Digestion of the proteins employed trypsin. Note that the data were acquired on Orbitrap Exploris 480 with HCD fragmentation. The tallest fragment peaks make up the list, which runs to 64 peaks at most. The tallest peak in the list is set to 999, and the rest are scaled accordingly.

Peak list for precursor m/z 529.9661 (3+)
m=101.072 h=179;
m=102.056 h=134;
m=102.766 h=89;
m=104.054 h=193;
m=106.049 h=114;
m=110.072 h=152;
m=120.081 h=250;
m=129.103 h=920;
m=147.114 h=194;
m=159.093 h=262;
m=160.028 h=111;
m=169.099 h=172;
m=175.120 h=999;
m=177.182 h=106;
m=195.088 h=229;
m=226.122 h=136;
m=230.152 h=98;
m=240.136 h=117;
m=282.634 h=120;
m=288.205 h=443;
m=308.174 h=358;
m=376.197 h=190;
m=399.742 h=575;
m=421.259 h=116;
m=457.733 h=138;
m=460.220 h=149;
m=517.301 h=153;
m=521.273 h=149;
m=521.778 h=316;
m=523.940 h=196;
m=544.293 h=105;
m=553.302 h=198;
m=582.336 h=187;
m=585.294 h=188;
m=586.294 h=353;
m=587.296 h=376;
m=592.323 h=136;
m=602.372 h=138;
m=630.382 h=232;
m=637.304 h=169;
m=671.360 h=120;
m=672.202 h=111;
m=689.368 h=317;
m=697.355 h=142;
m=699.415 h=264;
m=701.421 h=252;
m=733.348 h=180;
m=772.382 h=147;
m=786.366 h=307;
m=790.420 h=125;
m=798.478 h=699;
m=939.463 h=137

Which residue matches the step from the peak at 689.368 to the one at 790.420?
Spacing 101.052 -> threonine (T), residue mass 101.048.

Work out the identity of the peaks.
147.114 [y1+ +K], 517.301 [y5+], 630.382 [y6+ +I], 701.421 [y7+ +A], 798.478 [y8+ +P], 399.742 [y8++], 230.152 [b2+ +KT], 689.368 [b6+], 790.420 [b7+ +T], 129.103 [y1-H2O+], 671.360 [b6-H2O+], 460.220 [internal PFSQ], 553.302 [internal PAIEAA], 101.072 [Imm-Q], 102.056 [Imm-E], 120.081 [Imm-F]

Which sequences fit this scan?
KTPFSQTPAIEAAVK, 99%

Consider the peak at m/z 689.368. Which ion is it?
m/z 689.368 = b6+; the first 6 residues (KTPFSQ), charge 1+.

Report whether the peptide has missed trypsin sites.
After K1; 1 in total.

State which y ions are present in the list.
y1, y5, y6, y7 and y8.